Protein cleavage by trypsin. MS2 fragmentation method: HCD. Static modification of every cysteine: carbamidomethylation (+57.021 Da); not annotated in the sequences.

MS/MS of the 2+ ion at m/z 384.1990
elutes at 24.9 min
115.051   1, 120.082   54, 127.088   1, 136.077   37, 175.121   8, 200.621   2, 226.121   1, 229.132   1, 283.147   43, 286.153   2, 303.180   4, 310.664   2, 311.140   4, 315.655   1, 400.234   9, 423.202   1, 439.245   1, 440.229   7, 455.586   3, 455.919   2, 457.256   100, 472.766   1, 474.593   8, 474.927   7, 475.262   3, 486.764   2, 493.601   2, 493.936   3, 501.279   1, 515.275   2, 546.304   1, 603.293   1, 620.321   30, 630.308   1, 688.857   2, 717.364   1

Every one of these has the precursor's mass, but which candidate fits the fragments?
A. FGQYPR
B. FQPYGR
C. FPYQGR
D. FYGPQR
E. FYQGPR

Option D: FYGPQR. Matched b and y fragment ions: 3 for A, 3 for B, 3 for C, 8 for D and 6 for E.

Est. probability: 99%
Labelled peaks: {"y4": 457.256, "immonium F": 120.082, "a2": 283.147, "immonium Y": 136.077, "y5": 620.321, "y3": 400.234, "y1": 175.121, "y4-NH3": 440.229, "y2": 303.180, "b2": 311.140, "y2-NH3": 286.153, "y5++": 310.664, "y5-NH3": 603.293, "internal-PQ": 226.121, "y4++": 229.132, "y4-H2O": 439.245}